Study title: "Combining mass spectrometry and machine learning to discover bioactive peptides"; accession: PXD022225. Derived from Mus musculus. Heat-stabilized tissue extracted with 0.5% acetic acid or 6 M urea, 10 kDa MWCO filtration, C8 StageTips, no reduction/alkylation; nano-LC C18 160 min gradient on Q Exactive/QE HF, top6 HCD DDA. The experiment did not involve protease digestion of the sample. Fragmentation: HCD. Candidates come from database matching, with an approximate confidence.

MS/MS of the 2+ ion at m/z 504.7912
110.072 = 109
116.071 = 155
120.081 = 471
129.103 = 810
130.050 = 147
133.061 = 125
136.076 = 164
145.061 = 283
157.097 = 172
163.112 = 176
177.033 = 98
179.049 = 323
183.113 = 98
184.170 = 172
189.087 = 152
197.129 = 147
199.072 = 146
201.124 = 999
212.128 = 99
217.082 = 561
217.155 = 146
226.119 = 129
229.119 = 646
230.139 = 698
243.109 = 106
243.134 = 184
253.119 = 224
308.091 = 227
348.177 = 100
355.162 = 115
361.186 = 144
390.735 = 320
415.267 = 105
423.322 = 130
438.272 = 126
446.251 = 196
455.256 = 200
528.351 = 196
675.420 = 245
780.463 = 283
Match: VESAKKIFS
Probability: 90%
Modified residues: none; Share of listed intensity explained: 37%; Protein: Glutathione S-transferase A3 (Gsta3, P30115); Residues: 213-221; Precursor neutral mass: 1007.568 Da; Order taken from the database: S3-I7, F8-S9
Fragment ions: {"120.081": "immonium F", "201.124": "a2", "229.119": "b2", "253.119": "y2", "390.735": "y7++", "415.267": "int(SAKK)", "446.251": "y8-H2O++", "455.256": "y8++", "675.420": "y6-H2O", "780.463": "y7"}